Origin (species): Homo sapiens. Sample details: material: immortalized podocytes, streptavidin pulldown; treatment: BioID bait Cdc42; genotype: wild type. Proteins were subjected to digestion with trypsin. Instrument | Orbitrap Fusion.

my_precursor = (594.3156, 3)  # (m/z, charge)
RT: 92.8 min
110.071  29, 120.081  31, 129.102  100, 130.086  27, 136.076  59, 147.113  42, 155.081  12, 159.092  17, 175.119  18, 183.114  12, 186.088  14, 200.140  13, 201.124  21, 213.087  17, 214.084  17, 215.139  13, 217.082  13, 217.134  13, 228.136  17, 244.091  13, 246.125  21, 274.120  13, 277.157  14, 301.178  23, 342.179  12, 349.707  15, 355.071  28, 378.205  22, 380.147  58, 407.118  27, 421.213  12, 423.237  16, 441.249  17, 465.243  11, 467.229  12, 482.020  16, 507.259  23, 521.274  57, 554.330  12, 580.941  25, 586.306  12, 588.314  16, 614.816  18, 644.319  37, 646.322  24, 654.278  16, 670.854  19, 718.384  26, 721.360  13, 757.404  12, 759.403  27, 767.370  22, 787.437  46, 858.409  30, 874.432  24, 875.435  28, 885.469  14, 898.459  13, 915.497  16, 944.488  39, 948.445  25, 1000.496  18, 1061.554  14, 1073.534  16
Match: [Formyl]-KGQVINLDQLHSSWK 45%; else K[Formyl]GQVINLDQLHSSWK 40%
Localization is not certain.
Source protein: Protein FAM91A1 (FAM91A1, Q658Y4) | Species: Homo sapiens
Peak identities, assuming the first:
110.071  29 <imm H>, 120.081  31 <?>, 129.102  100 <a1>, 130.086  27 <y1-NH3>, 136.076  59 <?>, 147.113  42 <y1>, 155.081  12 <?>, 159.092  17 <imm W>, 175.119  18 <?>, 183.114  12 <?>, 186.088  14 <?>, 200.140  13 <?>, 201.124  21 <?>, 213.087  17 <?>, 214.084  17 <?>, 215.139  13 <?>, 217.082  13 <?>, 217.134  13 <?>, 228.136  17 <?>, 244.091  13 <?>, 246.125  21 <?>, 274.120  13 <?>, 277.157  14 <?>, 301.178  23 <?>, 342.179  12 <b3>, 349.707  15 <?>, 355.071  28 <?>, 378.205  22 <?>, 380.147  58 <?>, 407.118  27 <?>, 421.213  12 <?>, 423.237  16 <b4-H2O>, 441.249  17 <b4>, 465.243  11 <?>, 467.229  12 <?>, 482.020  16 <?>, 507.259  23 <y4>, 521.274  57 <?>, 554.330  12 <b5>, 580.941  25 <?>, 586.306  12 <?>, 588.314  16 <p-H2O^3>, 614.816  18 <?>, 644.319  37 <y5>, 646.322  24 <?>, 654.278  16 <?>, 670.854  19 <y11^2>, 718.384  26 <?>, 721.360  13 <?>, 757.404  12 <y6>, 759.403  27 <?>, 767.370  22 <?>, 787.437  46 <?>, 858.409  30 <?>, 874.432  24 <?>, 875.435  28 <?>, 885.469  14 <y7>, 898.459  13 <?>, 915.497  16 <?>, 944.488  39 <?>, 948.445  25 <?>, 1000.496  18 <y8>, 1061.554  14 <?>, 1073.534  16 <?>